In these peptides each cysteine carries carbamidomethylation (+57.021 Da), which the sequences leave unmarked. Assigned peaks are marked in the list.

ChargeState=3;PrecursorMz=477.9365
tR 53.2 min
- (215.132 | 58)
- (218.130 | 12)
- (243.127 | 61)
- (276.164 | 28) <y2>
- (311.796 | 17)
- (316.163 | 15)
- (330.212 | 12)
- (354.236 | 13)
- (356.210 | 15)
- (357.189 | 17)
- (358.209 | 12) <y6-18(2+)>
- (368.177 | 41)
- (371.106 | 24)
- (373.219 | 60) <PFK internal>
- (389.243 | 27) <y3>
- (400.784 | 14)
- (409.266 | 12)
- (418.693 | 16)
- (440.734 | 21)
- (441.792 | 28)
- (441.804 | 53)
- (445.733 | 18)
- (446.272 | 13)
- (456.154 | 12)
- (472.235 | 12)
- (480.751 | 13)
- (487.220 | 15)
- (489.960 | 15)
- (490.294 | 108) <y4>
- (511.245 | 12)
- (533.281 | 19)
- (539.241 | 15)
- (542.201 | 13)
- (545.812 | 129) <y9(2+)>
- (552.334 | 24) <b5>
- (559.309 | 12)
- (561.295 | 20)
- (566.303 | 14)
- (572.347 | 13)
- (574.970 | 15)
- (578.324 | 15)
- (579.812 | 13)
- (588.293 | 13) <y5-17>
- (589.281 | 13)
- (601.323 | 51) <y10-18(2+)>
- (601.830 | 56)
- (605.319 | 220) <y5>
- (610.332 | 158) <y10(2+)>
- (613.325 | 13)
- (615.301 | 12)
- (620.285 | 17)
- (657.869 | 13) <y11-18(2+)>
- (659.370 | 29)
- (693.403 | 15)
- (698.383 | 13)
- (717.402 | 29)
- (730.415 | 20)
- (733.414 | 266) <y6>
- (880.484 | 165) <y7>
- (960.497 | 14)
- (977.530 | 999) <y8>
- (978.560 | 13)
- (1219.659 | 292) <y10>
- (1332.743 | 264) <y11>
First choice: VLELPFKDTITR (prob. 90%)
Modifications: none
Calculated mass: 1430.8133 Da
Error: -17.9 ppm
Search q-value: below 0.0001
Stretches of unproven order: T11-R12

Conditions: The proteins underwent trypsin digestion.